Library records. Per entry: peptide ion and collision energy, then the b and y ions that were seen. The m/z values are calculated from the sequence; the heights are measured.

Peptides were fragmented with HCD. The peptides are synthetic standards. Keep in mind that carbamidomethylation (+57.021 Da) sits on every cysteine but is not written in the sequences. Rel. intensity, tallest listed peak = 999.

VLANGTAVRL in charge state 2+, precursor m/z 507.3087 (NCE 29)
213.160 <509>(b2) 284.197 <90>(b3) 288.203 <40>(y2) 387.271 <40>(y3)
398.240 <20>(b4) 457.775 <40>(y9++) 458.309 <100>(y4) 559.356 <80>(y5)
616.378 <220>(y6) 730.421 <390>(y7) 801.458 <999>(y8) 914.542 <90>(y9)

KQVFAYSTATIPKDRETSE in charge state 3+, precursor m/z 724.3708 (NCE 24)
481.233 <571>(y8++) 834.907 <143>(y15++) 908.442 <428>(y16++) 957.976 <714>(y17++)
961.458 <999>(y8) 1022.005 <571>(y18++)

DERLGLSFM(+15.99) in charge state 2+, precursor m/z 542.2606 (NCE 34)
166.053 <999>(y1) 245.077 <20>(b2) 313.122 <310>(y2) 386.203 <10>(b7++)
400.154 <60>(y3) 401.178 <90>(b3) 514.262 <40>(b4) 571.283 <70>(b5)
684.367 <270>(b6) 771.400 <350>(b7) 839.444 <30>(y7) 918.468 <250>(b8)

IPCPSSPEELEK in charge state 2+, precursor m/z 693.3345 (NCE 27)
147.113 <70>(y1) 211.144 <120>(b2) 276.155 <50>(y2) 371.175 <270>(b3)
389.239 <40>(y3) 468.228 <10>(b4) 508.251 <60>(y9++) 518.282 <30>(y4)
555.260 <20>(b5) 588.266 <420>(y10++) 636.792 <999>(y11++) 642.292 <20>(b6)
744.377 <90>(y6) 831.409 <40>(y7) 868.387 <20>(b8) 918.441 <50>(y8)
997.430 <60>(b9) 1015.494 <679>(y9) 1110.514 <30>(b10) 1175.525 <200>(y10)
1239.556 <30>(b11) 1272.578 <30>(y11)

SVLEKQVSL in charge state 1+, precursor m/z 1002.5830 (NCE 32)
187.108 <290>(b2) 219.134 <30>(y2) 300.192 <400>(b3) 429.234 <390>(b4)
446.261 <60>(y4) 557.329 <180>(b5) 574.356 <390>(y5) 685.388 <999>(b6)
703.398 <70>(y6) 784.456 <549>(b7) 816.483 <60>(y7) 871.488 <120>(b8)

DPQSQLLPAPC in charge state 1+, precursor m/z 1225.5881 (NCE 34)
179.048 <80>(y1) 213.087 <20>(b2) 276.101 <999>(y2) 341.146 <90>(b3)
347.138 <50>(y3) 428.178 <120>(b4) 444.191 <210>(y4) 556.236 <300>(b5)
557.275 <130>(y5) 669.320 <649>(b6) 782.404 <310>(b7) 950.494 <20>(b9)

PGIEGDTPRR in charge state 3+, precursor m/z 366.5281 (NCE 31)
155.081 <260>(b2) 175.119 <340>(y1) 214.640 <70>(y3++) 265.164 <849>(y4++)
268.166 <40>(b3) 351.188 <290>(y6++) 397.208 <30>(b4) 415.709 <320>(y7++)
428.273 <100>(y3) 472.251 <200>(y8++) 500.762 <999>(y9++) 529.320 <110>(y4)
569.257 <30>(b6) 644.347 <30>(y5) 701.369 <90>(y6) 830.411 <110>(y7)

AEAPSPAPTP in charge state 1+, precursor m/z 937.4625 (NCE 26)
314.171 <569>(y3) 369.177 <130>(b4) 456.209 <80>(b5) 482.261 <909>(y5)
553.262 <90>(b6) 569.293 <80>(y6) 624.299 <779>(b7) 666.346 <999>(y7)
737.383 <460>(y8) 822.399 <559>(b9)

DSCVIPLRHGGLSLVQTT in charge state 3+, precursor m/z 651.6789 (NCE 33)
120.066 <679>(y1) 203.066 <130>(b2) 221.113 <889>(y2) 349.172 <80>(y3)
363.097 <809>(b3) 462.165 <959>(b4) 539.777 <20>(b9++) 561.324 <20>(y5)
568.287 <50>(b10++) 575.249 <230>(b5) 596.798 <110>(b11++) 641.367 <20>(y12++)
653.340 <370>(b12++) 689.894 <30>(y13++) 696.856 <999>(b13++) 753.398 <819>(b14++)
802.932 <529>(b15++) 818.462 <150>(y8) 866.962 <310>(b16++) 917.486 <20>(b17++)
941.487 <80>(b8) 1012.542 <40>(y10) 1078.546 <60>(b9) 1305.673 <20>(b12)

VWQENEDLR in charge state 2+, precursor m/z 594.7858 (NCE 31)
175.119 <70>(y1) 286.155 <290>(b2) 288.203 <390>(y2) 403.230 <60>(y3)
414.214 <50>(b3) 452.212 <20>(y7++) 532.273 <40>(y4) 545.252 <80>(y8++)
646.315 <180>(y5) 775.358 <470>(y6) 903.417 <999>(y7) 1089.496 <80>(y8)

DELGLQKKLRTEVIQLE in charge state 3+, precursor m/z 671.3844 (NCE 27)
148.060 <230>(y1) 245.077 <70>(b2) 261.145 <270>(y2) 358.161 <10>(b3)
389.203 <20>(y3) 415.182 <20>(b4) 706.399 <40>(b12++) 755.933 <190>(b13++)
812.475 <440>(b14++) 827.996 <20>(y14++) 876.504 <999>(b15++) 884.538 <20>(y15++)
933.046 <260>(b16++)